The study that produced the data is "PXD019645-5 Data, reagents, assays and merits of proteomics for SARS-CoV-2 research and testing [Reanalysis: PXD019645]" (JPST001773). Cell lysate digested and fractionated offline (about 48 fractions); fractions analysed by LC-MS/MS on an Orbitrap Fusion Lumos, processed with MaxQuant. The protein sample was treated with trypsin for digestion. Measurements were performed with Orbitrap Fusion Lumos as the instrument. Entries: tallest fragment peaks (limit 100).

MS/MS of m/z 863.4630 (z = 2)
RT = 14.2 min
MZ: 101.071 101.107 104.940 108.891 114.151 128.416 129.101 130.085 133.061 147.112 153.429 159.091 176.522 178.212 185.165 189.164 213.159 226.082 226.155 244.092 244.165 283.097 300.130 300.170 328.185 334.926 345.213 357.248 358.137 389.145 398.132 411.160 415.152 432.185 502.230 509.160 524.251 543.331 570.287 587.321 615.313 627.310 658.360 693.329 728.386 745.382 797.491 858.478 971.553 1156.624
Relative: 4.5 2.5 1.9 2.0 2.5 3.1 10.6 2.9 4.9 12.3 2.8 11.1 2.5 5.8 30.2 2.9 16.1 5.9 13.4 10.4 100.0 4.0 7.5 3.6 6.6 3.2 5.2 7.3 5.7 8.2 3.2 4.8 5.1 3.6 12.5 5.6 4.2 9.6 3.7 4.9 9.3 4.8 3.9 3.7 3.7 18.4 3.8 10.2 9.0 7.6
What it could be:
#1 LVDQNGQLISDWIPK (confidence 99%)
Modified residues: none | Formula: C78H124N20O24 | Calculated monoisotopic mass: 1724.9097 Da | Precursor error: +1.0 ppm | Bonds covered: 11 of 14 | Stretches of unproven order: L1-V2, Q4-N5
Peaks accounted for: 101.071 Imm-Q, 101.107 Imm-K, 129.101 y1-H2O, 130.085 y1-NH3, 147.112 y1, 159.091 Imm-W, 185.165 a2, 213.159 b2, 226.155 y2-H2O, 244.092 internal DQ, 244.165 y2, 300.130 internal QNG, 300.170 internal WI, 328.185 b3, 357.248 y3, 358.137 internal DQN, 389.145 internal SDW, 502.230 internal ISDW, 543.331 y4, 570.287 b5, 627.310 b6, 658.360 y5, 745.382 y6, 971.553 y8, 1156.624 y10